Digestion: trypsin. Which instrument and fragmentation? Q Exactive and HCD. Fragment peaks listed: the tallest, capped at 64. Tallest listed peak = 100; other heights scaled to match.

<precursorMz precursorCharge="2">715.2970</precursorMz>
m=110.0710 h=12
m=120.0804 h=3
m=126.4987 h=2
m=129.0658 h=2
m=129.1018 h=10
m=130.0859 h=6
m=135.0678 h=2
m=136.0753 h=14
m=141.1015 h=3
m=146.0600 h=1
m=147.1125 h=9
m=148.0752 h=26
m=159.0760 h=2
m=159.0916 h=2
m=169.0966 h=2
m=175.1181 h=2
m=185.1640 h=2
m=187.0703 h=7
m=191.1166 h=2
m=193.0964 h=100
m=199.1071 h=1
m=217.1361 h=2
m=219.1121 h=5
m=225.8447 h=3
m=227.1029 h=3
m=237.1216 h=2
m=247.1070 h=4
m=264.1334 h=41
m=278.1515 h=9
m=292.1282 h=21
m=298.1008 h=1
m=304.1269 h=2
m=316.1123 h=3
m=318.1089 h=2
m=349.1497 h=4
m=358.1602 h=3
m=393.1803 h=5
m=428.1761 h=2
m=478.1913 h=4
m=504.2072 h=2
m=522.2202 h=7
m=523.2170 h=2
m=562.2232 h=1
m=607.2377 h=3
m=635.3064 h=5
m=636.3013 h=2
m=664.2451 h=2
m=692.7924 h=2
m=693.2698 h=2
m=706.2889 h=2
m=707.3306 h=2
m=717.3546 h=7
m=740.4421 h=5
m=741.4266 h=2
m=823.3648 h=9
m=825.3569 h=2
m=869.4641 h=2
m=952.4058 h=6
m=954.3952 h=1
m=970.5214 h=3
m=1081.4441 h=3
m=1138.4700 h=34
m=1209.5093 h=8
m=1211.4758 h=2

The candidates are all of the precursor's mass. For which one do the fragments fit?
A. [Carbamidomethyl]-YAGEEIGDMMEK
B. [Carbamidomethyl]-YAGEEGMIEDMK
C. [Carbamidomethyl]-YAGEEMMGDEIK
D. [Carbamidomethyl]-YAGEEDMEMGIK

(B)
Ion matches (b and y): 10 for A, 14 for B, 10 for C and 10 for D.

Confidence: 0.85
Marked peaks: 193.0964 a1; 264.1334 a2; 1138.4700 y10; 292.1282 b2; 136.0753 Y immonium; 129.1018 y1-H2O; 147.1125 y1; 278.1515 y2; 823.3648 y7; 1209.5093 y11; 522.2202 y4; 187.0703 int GE; 952.4058 y8; 130.0859 y1-NH3; 635.3064 y5; 393.1803 y3; 349.1497 b3; 478.1913 b4; 316.1123 int GEE; 358.1602 int IED; 607.2377 b5; 1081.4441 y9; 504.2072 y4-H2O; 159.0760 int GE-CO; 318.1089 int EGM; 706.2889 prec-H2O 2+; 129.0658 int AG; 298.1008 int GEE-H2O